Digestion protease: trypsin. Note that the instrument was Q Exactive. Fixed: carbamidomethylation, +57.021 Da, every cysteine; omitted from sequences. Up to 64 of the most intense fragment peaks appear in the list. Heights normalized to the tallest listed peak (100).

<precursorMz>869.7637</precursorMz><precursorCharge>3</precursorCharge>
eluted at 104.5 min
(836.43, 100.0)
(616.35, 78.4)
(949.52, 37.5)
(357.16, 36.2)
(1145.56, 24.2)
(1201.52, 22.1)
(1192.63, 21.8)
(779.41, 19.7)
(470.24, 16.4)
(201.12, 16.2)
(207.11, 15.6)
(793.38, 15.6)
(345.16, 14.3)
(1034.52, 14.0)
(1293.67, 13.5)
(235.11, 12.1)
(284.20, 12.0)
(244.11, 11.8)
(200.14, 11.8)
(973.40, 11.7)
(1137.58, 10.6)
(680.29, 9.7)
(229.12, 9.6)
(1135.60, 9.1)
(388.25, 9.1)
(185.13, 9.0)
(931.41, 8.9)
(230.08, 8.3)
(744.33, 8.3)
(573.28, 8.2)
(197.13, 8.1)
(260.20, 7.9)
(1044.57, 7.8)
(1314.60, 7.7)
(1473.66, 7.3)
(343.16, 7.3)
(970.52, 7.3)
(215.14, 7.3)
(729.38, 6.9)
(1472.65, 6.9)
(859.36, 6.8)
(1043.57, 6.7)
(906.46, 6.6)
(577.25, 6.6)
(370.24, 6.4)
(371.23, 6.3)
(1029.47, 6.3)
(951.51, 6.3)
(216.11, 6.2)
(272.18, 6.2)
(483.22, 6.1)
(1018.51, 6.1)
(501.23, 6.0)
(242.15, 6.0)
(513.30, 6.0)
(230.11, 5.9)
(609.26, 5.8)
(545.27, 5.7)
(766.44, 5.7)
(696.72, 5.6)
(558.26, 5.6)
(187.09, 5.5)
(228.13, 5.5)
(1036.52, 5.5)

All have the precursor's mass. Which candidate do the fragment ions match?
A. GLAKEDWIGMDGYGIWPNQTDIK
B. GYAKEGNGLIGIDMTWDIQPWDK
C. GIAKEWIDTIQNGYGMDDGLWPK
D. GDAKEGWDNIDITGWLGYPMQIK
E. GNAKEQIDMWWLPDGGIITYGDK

It is D, GDAKEGWDNIDITGWLGYPMQIK.

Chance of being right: 90%
Interpreted peaks: internal-IT-H2O 197.13, internal-AK 200.14, internal-ID-CO 201.12, internal-IT 215.14, internal-GW-CO 216.11, internal-NI 228.13, internal-ID 229.12, internal-DN 230.08, internal-QI 242.15, internal-GW 244.11, y2 260.20, internal-DNI 343.16, internal-TGW 345.16, internal-PMQ 357.16, y3-H2O 370.24, y3-NH3 371.23, y3 388.25, internal-PMQI 470.24, b5-H2O 483.22, b5 501.23, b6 558.26, y5 616.35, b7 744.33, y6 779.41, y7 836.43, b8 859.36, y8 949.52, b9 973.40, y9 1135.60, y10 1192.63, b11 1201.52, y11 1293.67, b12 1314.60, b14 1472.65, b14 iso1 1473.66